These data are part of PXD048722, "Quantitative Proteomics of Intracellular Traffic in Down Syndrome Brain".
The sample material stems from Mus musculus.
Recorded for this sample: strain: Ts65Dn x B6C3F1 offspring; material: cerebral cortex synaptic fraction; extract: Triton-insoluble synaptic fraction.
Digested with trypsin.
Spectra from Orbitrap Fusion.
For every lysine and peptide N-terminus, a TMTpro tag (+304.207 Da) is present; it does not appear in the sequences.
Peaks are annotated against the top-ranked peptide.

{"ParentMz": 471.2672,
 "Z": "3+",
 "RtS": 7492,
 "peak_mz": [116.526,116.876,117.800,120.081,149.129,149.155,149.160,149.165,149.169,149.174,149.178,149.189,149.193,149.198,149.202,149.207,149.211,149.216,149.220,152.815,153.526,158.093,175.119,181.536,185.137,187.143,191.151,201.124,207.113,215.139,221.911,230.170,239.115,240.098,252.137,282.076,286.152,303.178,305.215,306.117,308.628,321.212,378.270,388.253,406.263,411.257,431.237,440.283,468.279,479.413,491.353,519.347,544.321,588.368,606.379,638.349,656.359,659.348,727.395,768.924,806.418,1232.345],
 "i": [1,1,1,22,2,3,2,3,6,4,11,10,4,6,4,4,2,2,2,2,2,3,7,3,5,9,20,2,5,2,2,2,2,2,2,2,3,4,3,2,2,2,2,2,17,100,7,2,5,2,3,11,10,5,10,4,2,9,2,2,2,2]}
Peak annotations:
* 175.119 = y1
* 303.178 = y2
* 431.237 = y3
* 544.321 = y4
* 659.348 = y5
* 806.418 = y6
* 406.263 = b1
* 519.347 = b2
* 606.379 = b3
* 158.093 = y1-NH3
* 286.152 = y2-NH3
* 588.368 = b3-H2O
* 378.270 = a1
* 491.353 = a2
* 120.081 = immonium F
* 305.215 = cleaved tag
Matches: {"TLSFDLQQR": "99%"}
Elemental formula: C56[13C]7H103N15[15N]2O19
Calculated mass: 1410.7792 Da
From protein: N-terminal EF-hand calcium-binding protein 2 (Necab2, Q91ZP9)
Protein positions: 269-277
Organism: Mus musculus
Neutral mass: 1410.780 Da
Stretches of unproven order: none